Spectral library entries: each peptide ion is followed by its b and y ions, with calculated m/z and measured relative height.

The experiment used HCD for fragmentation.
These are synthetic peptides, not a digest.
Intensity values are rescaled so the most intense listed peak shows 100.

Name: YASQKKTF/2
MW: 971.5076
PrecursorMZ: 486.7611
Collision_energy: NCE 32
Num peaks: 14
166.086 41 y1
235.108 100 b2
267.134 38 y2
322.140 12 b3
369.711 82 y6++
395.229 46 y3
404.222 22 b7++
405.229 68 y7++
450.198 7 b4
523.324 47 y4
651.382 11 y5
706.388 15 b6
738.414 96 y6
809.452 50 y7

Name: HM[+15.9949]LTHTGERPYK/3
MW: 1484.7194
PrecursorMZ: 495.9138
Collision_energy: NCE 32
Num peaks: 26
147.113 13 y1
282.169 1 y4++
285.102 22 b2
310.176 3 y2
318.650 35 b5++
369.174 15 b6++
375.201 1 y6++
398.186 7 b3
407.229 16 y3
425.725 35 y7++
462.206 1 b8++
494.254 30 y8++
499.233 26 b4
540.256 4 b9++
544.778 18 y9++
563.330 9 y4
588.783 1 b10++
601.320 28 y10++
636.292 9 b5
670.314 9 b11++
674.838 32 y11++
692.373 11 y5
749.394 100 y6
850.442 99 y7
987.501 7 y8
1088.548 4 y9

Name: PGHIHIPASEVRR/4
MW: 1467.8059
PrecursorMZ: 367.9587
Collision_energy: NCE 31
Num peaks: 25
155.081 2 b2
175.119 12 y1
215.648 9 y3++
271.645 17 b5++
272.156 12 y7+++
280.169 1 y4++
292.140 13 b3
323.685 3 y5++
328.187 2 b6++
355.537 1 y9+++
359.204 11 y6++
376.714 1 b7++
405.224 10 b4
407.730 100 y7++
430.288 1 y3
438.918 3 y11+++
457.925 3 y12+++
464.272 8 y8++
532.802 5 y9++
542.283 23 b5
589.344 5 y10++
646.363 4 y5
655.367 1 b6
717.400 3 y6
814.453 5 y7

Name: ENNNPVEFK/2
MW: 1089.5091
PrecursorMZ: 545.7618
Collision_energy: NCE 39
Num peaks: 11
147.113 61 y1
244.093 14 b2
294.181 93 y2
310.176 9 y5++
358.136 4 b3
423.224 39 y3
424.219 4 y7++
522.292 21 y4
619.345 100 y5
733.388 9 y6
847.431 8 y7

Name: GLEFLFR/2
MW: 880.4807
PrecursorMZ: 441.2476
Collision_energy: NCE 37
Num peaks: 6
171.113 41 b2
175.119 68 y1
322.187 51 y2
435.271 48 y3
582.340 82 y4
711.382 100 y5

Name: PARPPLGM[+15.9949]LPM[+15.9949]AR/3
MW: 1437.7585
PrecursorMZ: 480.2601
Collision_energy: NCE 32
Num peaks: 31
169.097 4 b2
175.119 8 y1
211.629 10 b4++
245.626 23 y4++
246.156 42 y2
260.156 12 b5++
302.168 4 y5++
316.698 8 b6++
325.198 10 b3
345.208 20 b7++
375.685 1 y6++
393.191 4 y3
418.726 58 b8++
422.251 5 b4
475.268 6 b9++
490.244 100 y4
509.265 1 y9++
523.794 1 b10++
557.791 3 y10++
597.312 2 b11++
603.328 19 y5
632.388 13 b6
635.842 7 y11++
671.360 24 y12++
689.409 48 b7
750.364 3 y6
807.385 9 y7
836.445 31 b8
920.469 1 y8
949.529 4 b9
1114.575 1 y10

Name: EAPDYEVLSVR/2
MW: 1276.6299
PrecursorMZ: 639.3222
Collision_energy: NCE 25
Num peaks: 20
175.119 1 y1
201.087 2 b2
274.187 1 y2
298.140 1 b3
361.219 6 y3
413.167 1 b4
433.243 1 y7++
474.303 8 y4
539.282 100 y9++
573.372 8 y5
574.801 3 y10++
576.230 1 b5
702.414 9 y6
705.273 1 b6
804.341 1 b7
865.478 6 y7
917.425 1 b8
980.505 4 y8
1077.557 9 y9
1148.595 1 y10

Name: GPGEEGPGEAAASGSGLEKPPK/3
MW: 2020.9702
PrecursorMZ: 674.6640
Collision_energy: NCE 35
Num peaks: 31
147.113 19 y1
155.081 38 b2
171.113 8 y3++
212.103 20 b3
244.166 24 y2
341.146 29 b4
341.218 100 y3
384.734 8 y7++
428.250 6 y8++
456.761 9 y9++
469.313 16 y4
470.188 14 b5
500.277 10 y10++
535.796 9 y11++
598.356 7 y5
606.833 6 y13++
624.262 5 b7
711.440 5 y6
748.391 16 y16++
768.461 12 y7
776.902 24 y17++
810.326 13 b9
841.423 9 y18++
855.493 8 y8
881.364 15 b10
912.515 22 y9
952.401 10 b11
999.547 26 y10
1070.584 18 y11
1141.621 9 y12
1212.658 5 y13

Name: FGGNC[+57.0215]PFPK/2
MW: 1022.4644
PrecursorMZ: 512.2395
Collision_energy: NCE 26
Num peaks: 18
147.113 9 y1
205.097 28 b2
244.166 45 y2
262.119 6 b3
324.662 1 y5++
376.162 9 b4
381.684 2 y6++
391.234 4 y3
410.195 2 y7++
438.705 4 y8++
488.287 26 y4
536.192 5 b5
633.245 3 b6
648.317 16 y5
762.360 10 y6
780.313 8 b7
819.382 53 y7
876.403 100 y8

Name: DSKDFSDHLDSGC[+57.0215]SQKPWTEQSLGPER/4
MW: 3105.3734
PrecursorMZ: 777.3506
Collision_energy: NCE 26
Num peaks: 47
175.119 27 y1
203.066 13 b2
331.161 11 b3
393.709 6 y7++
401.214 28 y3
446.188 24 b4
458.230 95 y8++
458.236 95 y4
466.691 100 b8++
523.233 73 b9++
571.320 41 y5
580.746 61 b10++
593.257 16 b5
624.262 19 b11++
635.607 9 b17+++
650.320 91 y11++
652.773 9 b12++
658.352 61 y6
680.289 9 b6
697.634 15 b18+++
714.367 22 y12++
731.316 18 b19+++
732.788 14 b13++
771.362 52 y20+++
776.304 20 b14++
786.410 51 y7
795.316 29 b7
817.017 22 b21+++
821.913 25 y14++
838.715 9 y22+++
840.334 47 b15++
846.028 15 b22+++
887.738 32 y23+++
901.928 21 y15++
904.381 34 b16++
915.453 32 y8
926.080 66 y24+++
930.439 23 y16++
932.374 19 b8
968.779 11 y25+++
973.955 59 y17++
1016.501 40 y9
1031.468 98 y18++
1045.458 15 b9
1088.010 34 y19++
1202.580 15 y10
1299.633 90 y11

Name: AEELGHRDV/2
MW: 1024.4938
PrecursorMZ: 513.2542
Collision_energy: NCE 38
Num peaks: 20
118.086 1 y1
201.087 84 b2
233.113 1 y2
263.640 7 y4++
292.151 10 y5++
330.130 23 b3
348.693 9 y6++
389.214 15 y3
397.201 1 b7++
413.214 2 y7++
443.214 1 b4
454.715 1 b8++
477.736 2 y8++
526.273 20 y4
583.295 100 y5
696.379 53 y6
793.395 1 b7
825.421 42 y7
908.422 1 b8
954.464 5 y8